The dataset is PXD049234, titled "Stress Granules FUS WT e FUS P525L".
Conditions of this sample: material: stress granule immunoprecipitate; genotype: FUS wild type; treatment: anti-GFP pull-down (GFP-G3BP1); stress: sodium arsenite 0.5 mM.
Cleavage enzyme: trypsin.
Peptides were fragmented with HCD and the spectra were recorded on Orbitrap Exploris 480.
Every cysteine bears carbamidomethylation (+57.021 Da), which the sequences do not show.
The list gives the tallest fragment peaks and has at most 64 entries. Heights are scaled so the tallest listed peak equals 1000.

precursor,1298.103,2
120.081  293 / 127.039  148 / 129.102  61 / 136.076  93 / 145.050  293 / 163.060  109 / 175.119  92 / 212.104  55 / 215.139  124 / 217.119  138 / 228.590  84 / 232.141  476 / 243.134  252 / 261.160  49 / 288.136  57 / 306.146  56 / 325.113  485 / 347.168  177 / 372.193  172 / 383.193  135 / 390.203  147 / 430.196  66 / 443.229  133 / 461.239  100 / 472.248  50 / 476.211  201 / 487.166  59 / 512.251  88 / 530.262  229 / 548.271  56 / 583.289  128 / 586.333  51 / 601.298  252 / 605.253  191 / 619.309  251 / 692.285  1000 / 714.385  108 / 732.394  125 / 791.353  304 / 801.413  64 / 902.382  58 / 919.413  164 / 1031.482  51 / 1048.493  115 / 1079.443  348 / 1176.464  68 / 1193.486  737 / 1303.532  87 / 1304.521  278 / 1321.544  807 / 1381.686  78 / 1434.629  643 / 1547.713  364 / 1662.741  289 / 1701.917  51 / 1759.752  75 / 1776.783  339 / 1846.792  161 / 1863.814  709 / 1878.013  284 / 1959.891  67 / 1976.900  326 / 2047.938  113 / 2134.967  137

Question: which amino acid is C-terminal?
Arginine, symbol R.

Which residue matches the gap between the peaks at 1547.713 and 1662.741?
Observed 115.028, residue mass 115.027, matched to aspartate (D).

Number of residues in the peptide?
The peptide is 23 residues long.

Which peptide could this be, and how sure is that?
ELFASALSNDLLQNCQVSEEDGR
Probability: 99%
Next best: none found

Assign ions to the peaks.
692.285 is y6+; 1321.544 is y11+; 1193.486 is y10+; 1863.814 is y16+; 1434.629 is y12+; 232.141 is y2+; 1547.713 is y13+; 1079.443 is y9+; 1776.783 is y15+; 1976.900 is y17+; 791.353 is y7+; 120.081 is F immonium; 1662.741 is y14+; 1304.521 is y11-NH3+; 601.298 is b6-H2O+; 243.134 is b2+; 619.309 is b6+; 530.262 is b5-H2O+; 476.211 is y4+; 605.253 is y5+; 347.168 is y3+; 372.193 is b3-H2O+; 919.413 is y8+; 1846.792 is y16-NH3+; 390.203 is b3+; 2134.967 is y19+; 443.229 is b4-H2O+; 732.394 is b7+; 215.139 is a2+; 1048.493 is b10+; 2047.938 is y18+; 714.385 is b7-H2O+; 461.239 is b4+; 175.119 is y1+; 1303.532 is y11-H2O+; 1759.752 is y15-NH3+; 1176.464 is y10-NH3+; 430.196 is int(LSND); 801.413 is b8-H2O+; 902.382 is y8-NH3+; 288.136 is int(FAS-H2O); 548.271 is b5+; 306.146 is int(FAS); 261.160 is int(LF)

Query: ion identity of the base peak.
The ion y6+ accounts for m/z 692.285: the last 6 residues (SEEDGR), charge 1+.

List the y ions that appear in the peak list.
y1, y2, y3, y4, y5, y6, y7, y8, y9, y10, y11, y12, y13, y14, y15, y16, y17, y18 and y19.

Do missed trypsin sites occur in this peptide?
None.

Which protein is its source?
Pericentriolar material 1 protein (PCM1, Q15154), residues 173 to 195.